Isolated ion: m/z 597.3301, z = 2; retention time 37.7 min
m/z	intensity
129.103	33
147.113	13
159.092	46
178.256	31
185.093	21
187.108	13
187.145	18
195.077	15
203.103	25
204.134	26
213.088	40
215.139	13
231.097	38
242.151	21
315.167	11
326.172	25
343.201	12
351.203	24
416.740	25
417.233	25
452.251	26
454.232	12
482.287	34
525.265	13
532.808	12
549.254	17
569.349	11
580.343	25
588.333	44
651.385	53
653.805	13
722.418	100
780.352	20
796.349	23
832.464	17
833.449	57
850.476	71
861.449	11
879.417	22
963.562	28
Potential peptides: {"ETIQAAKTFGK": "99%"}
Molecular formula: C53H88N14O17
Monoisotopic mass: 1192.6452 Da
Backbone bonds with an ion: 10 of 10
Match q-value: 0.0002
Protein: Cell division cycle 7-related protein kinase (CDC7, O00311)
Residues: 435-445
Organism: Homo sapiens
Observed mass: 1192.646 Da
Peak identities:
* 129.103 = y1-H2O
* 147.113 = y1
* 187.108 = y2-NH3
* 187.145 = int. TI-CO
* 203.103 = a2
* 204.134 = y2
* 213.088 = b2-H2O
* 215.139 = int. TI
* 231.097 = b2
* 242.151 = int. IQ
* 326.172 = b3-H2O
* 351.203 = y3
* 416.740 = y8-H2O 2+
* 417.233 = y8-NH3 2+
* 452.251 = y4
* 454.232 = b4-H2O
* 482.287 = y9 2+
* 525.265 = b5-H2O
* 532.808 = y10 2+
* 580.343 = y5
* 651.385 = y6
* 722.418 = y7
* 832.464 = y8-H2O
* 833.449 = y8-NH3
* 850.476 = y8
* 963.562 = y9

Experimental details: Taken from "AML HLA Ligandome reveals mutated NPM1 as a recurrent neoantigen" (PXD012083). Derived from Homo sapiens. The sample: clinical group: acute myeloid leukemia; extract: HLA-bound peptides (immunoprecipitation). The peptides under study were measured in the absence of a protease digestion step. Method used for fragmentation: HCD.